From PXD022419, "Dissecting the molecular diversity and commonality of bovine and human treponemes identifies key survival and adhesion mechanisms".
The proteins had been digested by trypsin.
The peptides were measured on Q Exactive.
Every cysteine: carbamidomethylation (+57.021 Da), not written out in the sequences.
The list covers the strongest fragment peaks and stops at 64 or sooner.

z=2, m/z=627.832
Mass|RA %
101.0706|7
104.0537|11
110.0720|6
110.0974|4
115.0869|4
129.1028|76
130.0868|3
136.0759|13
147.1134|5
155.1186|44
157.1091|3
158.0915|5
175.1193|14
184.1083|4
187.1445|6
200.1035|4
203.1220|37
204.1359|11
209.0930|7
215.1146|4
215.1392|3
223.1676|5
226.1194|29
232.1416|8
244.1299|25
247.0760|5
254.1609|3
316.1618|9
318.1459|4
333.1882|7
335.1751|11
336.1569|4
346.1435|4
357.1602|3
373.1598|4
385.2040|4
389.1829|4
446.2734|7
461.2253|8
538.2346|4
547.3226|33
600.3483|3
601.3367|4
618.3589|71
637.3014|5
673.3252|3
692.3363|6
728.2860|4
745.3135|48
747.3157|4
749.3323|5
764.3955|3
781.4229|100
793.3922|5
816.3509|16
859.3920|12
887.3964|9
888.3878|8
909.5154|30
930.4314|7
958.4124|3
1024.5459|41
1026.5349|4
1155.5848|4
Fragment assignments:
175.12  y1
232.14  y2
333.19  y3
446.27  y4
547.32  y5
618.36  y6
781.42  y7
909.52  y8
1024.55  y9
1155.58  y10
346.14  b3
637.30  b5
157.11  y1-H2O
158.09  y1-NH3
215.11  y2-NH3
316.16  y3-NH3
600.35  y6-H2O
601.34  y6-NH3
764.40  y7-NH3
203.12  a2
318.15  a3
187.14  int TL-CO
215.14  int TL
244.13  int DK
247.08  int MD
336.16  int YAT
538.23  int MDKY
104.05  imm M
136.08  imm Y
Peptide: VMDKYATLTGR (99%)
PTMs: none | Formula: C54H91N15O17S | Theoretical neutral mass: 1253.6438 Da | Share of listed intensity explained: 55%
Another precursor seems to contribute: RPMMNDAAAQTGNSVMGK [z=3] - y1 147.11, y2 204.14, b2 254.16, y3 335.18, b3 385.20, y7 692.34, b6 745.31, y8 793.39, b7 816.35